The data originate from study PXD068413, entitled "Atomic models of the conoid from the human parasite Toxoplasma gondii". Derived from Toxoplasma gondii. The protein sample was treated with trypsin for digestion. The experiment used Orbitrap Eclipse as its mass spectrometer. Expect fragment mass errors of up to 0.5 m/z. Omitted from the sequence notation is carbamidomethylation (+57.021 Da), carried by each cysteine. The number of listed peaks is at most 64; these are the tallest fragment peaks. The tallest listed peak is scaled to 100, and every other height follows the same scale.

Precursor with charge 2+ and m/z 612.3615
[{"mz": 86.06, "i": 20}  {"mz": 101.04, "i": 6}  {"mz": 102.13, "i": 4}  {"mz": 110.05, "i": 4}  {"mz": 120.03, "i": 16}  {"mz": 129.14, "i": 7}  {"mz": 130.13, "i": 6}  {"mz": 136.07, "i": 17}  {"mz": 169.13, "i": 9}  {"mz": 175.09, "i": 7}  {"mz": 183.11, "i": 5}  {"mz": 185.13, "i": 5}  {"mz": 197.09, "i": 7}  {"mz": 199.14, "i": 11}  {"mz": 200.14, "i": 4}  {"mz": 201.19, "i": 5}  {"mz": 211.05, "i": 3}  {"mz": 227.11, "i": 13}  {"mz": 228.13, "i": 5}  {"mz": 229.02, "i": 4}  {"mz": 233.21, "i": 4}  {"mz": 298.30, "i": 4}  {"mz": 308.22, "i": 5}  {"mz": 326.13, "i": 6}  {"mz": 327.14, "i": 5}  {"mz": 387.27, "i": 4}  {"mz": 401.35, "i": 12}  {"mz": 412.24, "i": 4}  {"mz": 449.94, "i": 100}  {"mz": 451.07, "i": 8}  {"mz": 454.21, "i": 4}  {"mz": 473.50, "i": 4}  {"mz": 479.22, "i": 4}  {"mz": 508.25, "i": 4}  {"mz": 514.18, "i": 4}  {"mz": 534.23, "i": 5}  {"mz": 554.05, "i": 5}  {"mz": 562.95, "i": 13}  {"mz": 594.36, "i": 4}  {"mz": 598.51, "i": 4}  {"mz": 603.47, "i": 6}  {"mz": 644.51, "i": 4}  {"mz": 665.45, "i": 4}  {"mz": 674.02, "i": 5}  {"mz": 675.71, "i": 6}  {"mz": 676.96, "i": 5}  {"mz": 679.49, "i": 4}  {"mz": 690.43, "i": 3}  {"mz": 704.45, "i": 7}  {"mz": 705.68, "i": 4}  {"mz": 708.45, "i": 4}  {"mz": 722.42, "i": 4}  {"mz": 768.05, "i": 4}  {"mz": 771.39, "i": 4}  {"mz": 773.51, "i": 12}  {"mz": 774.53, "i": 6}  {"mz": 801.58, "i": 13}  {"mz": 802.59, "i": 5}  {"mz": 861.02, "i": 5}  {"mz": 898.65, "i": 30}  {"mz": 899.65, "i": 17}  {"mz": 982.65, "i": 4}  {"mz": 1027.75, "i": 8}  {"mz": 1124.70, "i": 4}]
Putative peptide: VPEPPGLVFLR (0.99)
Modifications: none
Elemental formula: C59H94N14O14
Calculated mass: 1222.7074 Da
Precursor error: +0.9 ppm
Share of listed intensity explained: 56%
Backbone bonds with an ion: 7 of 10
Taxon: Toxoplasma gondii
Measured neutral mass: 1222.708 Da
Residues whose order the peaks leave open: G6-L7, V8-L10
What each peak is: y1 +R = 175.09; y4 +VFL = 534.23; y6 +GL = 704.45; y7 +P = 801.58; y7^2 = 401.35; y8 +P = 898.65; y8^2 = 449.94; y10 +PE = 1124.70; y10^2 = 562.95; b2 +VP = 197.09; b3 +E = 326.13; b7 = 690.43; b3-18 = 308.22; b8-18 = 771.39; a2 = 169.13; a3 = 298.30; precursor-18^2 = 603.47; L/I immonium = 86.06; F immonium = 120.03; y7+i = 802.59; y8+i = 899.65